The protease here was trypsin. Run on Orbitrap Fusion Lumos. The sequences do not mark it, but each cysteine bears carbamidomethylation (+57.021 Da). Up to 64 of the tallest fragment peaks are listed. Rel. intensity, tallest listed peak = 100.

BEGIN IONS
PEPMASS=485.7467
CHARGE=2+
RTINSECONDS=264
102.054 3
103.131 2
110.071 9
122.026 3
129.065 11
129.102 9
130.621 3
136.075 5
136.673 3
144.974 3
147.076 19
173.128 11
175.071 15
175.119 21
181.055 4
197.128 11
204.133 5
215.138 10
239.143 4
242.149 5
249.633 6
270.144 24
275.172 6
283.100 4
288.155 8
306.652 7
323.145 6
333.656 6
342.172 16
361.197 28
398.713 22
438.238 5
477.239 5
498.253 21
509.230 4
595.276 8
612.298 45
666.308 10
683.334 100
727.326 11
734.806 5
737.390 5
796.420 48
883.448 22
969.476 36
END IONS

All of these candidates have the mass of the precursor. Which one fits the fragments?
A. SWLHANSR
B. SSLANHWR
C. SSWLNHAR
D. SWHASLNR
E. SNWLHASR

Which one? B, SSLANHWR.

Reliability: secure
Ion assignments: y1 = 175.119, y2 = 361.197, y3 = 498.253, y4 = 612.298, y4^2 = 306.652, y5 = 683.334, y5^2 = 342.172, y6 = 796.420, y6^2 = 398.713, y7 = 883.448, b2 = 175.071, b3 = 288.155, y4-NH3 = 595.276, y5-NH3 = 666.308, y5-NH3^2 = 333.656, b3-H2O = 270.144, a2 = 147.076, int(ANH) = 323.145, immonium H = 110.071